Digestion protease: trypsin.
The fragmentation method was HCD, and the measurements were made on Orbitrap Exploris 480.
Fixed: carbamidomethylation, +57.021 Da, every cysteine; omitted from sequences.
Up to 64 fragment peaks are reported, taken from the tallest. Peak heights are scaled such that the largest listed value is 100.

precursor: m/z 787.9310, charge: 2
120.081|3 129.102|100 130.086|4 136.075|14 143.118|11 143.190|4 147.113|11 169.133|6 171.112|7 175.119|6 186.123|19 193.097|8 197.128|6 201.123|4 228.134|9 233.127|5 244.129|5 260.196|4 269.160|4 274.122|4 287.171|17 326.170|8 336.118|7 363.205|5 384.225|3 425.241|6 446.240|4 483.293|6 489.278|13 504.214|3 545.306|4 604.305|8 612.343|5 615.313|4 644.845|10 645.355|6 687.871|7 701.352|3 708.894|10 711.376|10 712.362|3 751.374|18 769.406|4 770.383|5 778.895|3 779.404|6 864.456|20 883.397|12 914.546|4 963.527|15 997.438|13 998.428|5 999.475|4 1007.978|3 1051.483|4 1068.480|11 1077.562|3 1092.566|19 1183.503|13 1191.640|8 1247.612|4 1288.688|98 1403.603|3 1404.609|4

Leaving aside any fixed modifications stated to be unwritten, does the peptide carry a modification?
No, none to report.

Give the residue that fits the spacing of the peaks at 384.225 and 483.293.
The gap is 99.068, which matches valine (V), residue mass 99.068.

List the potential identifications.
TGKPVEVLFDAATAR
Reliability: 99%
Alternatives: none found

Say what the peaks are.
[(120.081, "immonium F"), (169.133, "int(PV-CO)"), (175.119, "y1"), (186.123, "int(GK)"), (197.128, "int(PV)"), (244.129, "int(AAT)"), (269.160, "b3-H2O"), (287.171, "b3"), (326.170, "int(PVE)"), (384.225, "b4"), (425.241, "int(PVEV)"), (483.293, "b5"), (489.278, "y5"), (604.305, "y6"), (612.343, "b6"), (644.845, "y12 2+"), (708.894, "y13 2+"), (751.374, "y7"), (864.456, "y8"), (963.527, "y9"), (1092.566, "y10"), (1191.640, "y11"), (1288.688, "y12")]

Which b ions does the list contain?
b3, b4, b5 and b6.